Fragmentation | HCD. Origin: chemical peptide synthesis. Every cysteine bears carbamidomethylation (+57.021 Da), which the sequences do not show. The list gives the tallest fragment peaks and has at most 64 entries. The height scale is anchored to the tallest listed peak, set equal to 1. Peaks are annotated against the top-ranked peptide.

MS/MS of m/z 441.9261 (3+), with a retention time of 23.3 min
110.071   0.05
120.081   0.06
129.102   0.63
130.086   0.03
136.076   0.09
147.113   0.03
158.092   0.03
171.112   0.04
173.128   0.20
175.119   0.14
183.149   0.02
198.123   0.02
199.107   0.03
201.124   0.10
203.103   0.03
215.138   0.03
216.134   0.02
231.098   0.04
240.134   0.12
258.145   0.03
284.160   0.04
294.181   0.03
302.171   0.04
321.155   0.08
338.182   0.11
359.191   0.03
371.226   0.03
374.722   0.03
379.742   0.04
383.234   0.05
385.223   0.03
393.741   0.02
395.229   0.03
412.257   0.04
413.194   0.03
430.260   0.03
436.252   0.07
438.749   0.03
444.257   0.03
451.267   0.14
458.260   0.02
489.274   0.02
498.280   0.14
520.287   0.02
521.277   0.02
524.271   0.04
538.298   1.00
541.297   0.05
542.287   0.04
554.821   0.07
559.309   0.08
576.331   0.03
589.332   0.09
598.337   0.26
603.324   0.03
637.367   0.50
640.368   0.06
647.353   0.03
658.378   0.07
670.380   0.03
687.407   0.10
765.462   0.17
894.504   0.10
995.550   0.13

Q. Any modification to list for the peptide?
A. No, none.

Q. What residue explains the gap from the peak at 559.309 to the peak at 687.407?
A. The gap is 128.098, which matches lysine (K), residue mass 128.095.

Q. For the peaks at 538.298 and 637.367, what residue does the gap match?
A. The gap comes to 99.069. The residue that fits is valine (V), residue mass 99.068.

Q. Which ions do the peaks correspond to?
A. 175.119 y1 +R, 338.182 y2 +Y, 451.267 y3 +L, 538.298 y4 +S, 637.367 y5 +V, 765.462 y6 +K, 383.234 y6++, 894.504 y7 +E, 995.550 y8 +T, 498.280 y8++, 554.821 y9++ +L, 598.337 y10++ +S, 216.134 b2 +KS, 559.309 b5 +LTE, 687.407 b6 +K, 393.741 b7++ +V, 158.092 y1-NH3, 321.155 y2-NH3, 520.287 y4-H2O, 521.277 y4-NH3, 374.722 y6-NH3++, 438.749 y7-H2O++, 489.274 y8-H2O++, 589.332 y10-H2O++, 198.123 b2-H2O, 199.107 b2-NH3, 412.257 b4-H2O, 541.297 b5-H2O, 542.287 b5-NH3, 670.380 b6-NH3, 385.223 b7-NH3++, 436.252 precursor-NH3+++, 173.128 SL-CO internal, 201.124 SL internal, 203.103 TE-CO internal, 215.138 LT internal, 231.098 TE internal, 240.134 EK-H2O internal, 258.145 EK internal, 284.160 SLT-H2O internal, 302.171 SLT internal, 359.191 TEK internal, 458.260 TEKV internal, 136.076 Y immonium

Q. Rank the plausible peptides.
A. KSLTEKVSLYR
Certainty: firm, 99%

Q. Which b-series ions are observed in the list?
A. b2, b5, b6 and b7.